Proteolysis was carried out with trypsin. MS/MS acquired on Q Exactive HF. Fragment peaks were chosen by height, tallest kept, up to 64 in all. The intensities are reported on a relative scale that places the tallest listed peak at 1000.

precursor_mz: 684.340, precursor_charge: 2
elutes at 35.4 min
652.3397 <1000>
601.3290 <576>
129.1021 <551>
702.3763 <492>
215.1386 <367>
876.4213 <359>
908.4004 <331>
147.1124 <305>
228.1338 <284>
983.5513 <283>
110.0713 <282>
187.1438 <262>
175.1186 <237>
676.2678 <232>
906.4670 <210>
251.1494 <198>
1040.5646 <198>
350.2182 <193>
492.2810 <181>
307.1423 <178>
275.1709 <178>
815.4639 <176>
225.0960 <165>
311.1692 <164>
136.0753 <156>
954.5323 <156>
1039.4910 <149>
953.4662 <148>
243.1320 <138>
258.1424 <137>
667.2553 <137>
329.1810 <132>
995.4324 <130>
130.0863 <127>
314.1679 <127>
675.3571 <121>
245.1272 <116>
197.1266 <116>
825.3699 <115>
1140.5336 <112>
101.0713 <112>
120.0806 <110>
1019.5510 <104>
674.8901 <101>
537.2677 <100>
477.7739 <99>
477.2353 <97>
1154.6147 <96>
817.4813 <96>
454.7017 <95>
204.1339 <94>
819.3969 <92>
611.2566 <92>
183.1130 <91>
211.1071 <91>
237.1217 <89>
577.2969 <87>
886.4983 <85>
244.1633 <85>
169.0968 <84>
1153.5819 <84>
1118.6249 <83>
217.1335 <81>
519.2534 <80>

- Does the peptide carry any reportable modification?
  Modified: yes (carbamidomethylation on C11).

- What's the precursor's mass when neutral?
  Neutral mass: 1366.665 Da; formula: (m/z − 1.00728) × 2.

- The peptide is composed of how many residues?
  Residues: 12.

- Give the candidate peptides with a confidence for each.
  LNTYGGVQEVC(+57.02)K - probable, 90%

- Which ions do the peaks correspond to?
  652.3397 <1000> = unassigned
601.3290 <576> = unassigned
129.1021 <551> = y1-H2O
702.3763 <492> = unassigned
215.1386 <367> = unassigned
876.4213 <359> = y8
908.4004 <331> = unassigned
147.1124 <305> = y1
228.1338 <284> = b2
983.5513 <283> = unassigned
110.0713 <282> = unassigned
187.1438 <262> = unassigned
175.1186 <237> = unassigned
676.2678 <232> = unassigned
906.4670 <210> = unassigned
251.1494 <198> = unassigned
1040.5646 <198> = unassigned
350.2182 <193> = unassigned
492.2810 <181> = unassigned
307.1423 <178> = y2
275.1709 <178> = unassigned
815.4639 <176> = unassigned
225.0960 <165> = unassigned
311.1692 <164> = b3-H2O
136.0753 <156> = imm. Y
954.5323 <156> = unassigned
1039.4910 <149> = y9
953.4662 <148> = unassigned
243.1320 <138> = unassigned
258.1424 <137> = unassigned
667.2553 <137> = unassigned
329.1810 <132> = b3
995.4324 <130> = unassigned
130.0863 <127> = y1-NH3
314.1679 <127> = unassigned
675.3571 <121> = unassigned
245.1272 <116> = unassigned
197.1266 <116> = unassigned
825.3699 <115> = unassigned
1140.5336 <112> = y10
101.0713 <112> = imm. Q
120.0806 <110> = unassigned
1019.5510 <104> = unassigned
674.8901 <101> = unassigned
537.2677 <100> = unassigned
477.7739 <99> = unassigned
477.2353 <97> = unassigned
1154.6147 <96> = unassigned
817.4813 <96> = unassigned
454.7017 <95> = unassigned
204.1339 <94> = unassigned
819.3969 <92> = y7
611.2566 <92> = unassigned
183.1130 <91> = unassigned
211.1071 <91> = b2-NH3
237.1217 <89> = unassigned
577.2969 <87> = unassigned
886.4983 <85> = unassigned
244.1633 <85> = unassigned
169.0968 <84> = unassigned
1153.5819 <84> = unassigned
1118.6249 <83> = unassigned
217.1335 <81> = unassigned
519.2534 <80> = unassigned
Looks chimeric with: LTNGPALTPSAAAGK/2 at m/z 684.88, with y2 204.1339, b2 215.1386, y3 275.1709, y7 601.3290, y8 702.3763, y9 815.4639, y10 886.4983, y11 983.5513, y12 1040.5646, y13 1154.6147